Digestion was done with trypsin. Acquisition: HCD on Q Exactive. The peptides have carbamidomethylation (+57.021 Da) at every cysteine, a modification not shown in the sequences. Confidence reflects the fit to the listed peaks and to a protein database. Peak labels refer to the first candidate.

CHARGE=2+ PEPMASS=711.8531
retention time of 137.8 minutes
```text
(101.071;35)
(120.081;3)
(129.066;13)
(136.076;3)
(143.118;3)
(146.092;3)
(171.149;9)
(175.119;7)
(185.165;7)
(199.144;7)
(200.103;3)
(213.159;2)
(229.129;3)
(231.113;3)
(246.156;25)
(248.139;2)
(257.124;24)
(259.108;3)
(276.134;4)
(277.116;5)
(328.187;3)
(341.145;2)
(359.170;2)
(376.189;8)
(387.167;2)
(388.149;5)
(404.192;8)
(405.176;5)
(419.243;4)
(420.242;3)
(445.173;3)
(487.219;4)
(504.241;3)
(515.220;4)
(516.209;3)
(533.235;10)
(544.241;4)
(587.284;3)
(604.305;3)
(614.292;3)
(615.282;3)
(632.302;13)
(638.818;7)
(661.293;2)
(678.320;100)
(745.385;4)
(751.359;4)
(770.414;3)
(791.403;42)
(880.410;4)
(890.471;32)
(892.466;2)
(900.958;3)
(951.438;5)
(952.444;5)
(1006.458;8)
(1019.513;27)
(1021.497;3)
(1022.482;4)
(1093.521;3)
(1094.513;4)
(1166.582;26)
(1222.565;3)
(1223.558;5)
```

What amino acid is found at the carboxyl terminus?
Arginine (R).

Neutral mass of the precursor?
1421.692 Da, which is the difference m/z − 1.00728 multiplied by 2.

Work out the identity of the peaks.
175.119  y1
246.156  y2
678.320  y6
791.403  y7
890.471  y8
1019.513  y9
1166.582  y10
129.066  b2
257.124  b3
404.192  b4
533.235  b5
632.302  b6
745.385  b7
661.293  y6-NH3
638.818  y11-H2O^2
387.167  b4-NH3
515.220  b5-H2O
516.209  b5-NH3
614.292  b6-H2O
615.282  b6-NH3
101.071  a2
229.129  a3
604.305  a6
185.165  int VI-CO
200.103  int AQ
213.159  int VI
248.139  int QF-CO
259.108  int FE-H2O
276.134  int QF
277.116  int FE
376.189  int FEV
405.176  int QFE
504.241  int QFEV
120.081  F immonium
136.076  Y immonium

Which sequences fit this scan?
  GAQFEVIPYGDAR [high]

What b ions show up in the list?
b2, b3, b4, b5, b6 and b7.

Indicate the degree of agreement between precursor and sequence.
Calculated m/z: 711.8542; error: -1.6 ppm.

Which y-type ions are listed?
y1, y2, y6, y7, y8, y9 and y10.

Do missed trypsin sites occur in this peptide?
Count: 0.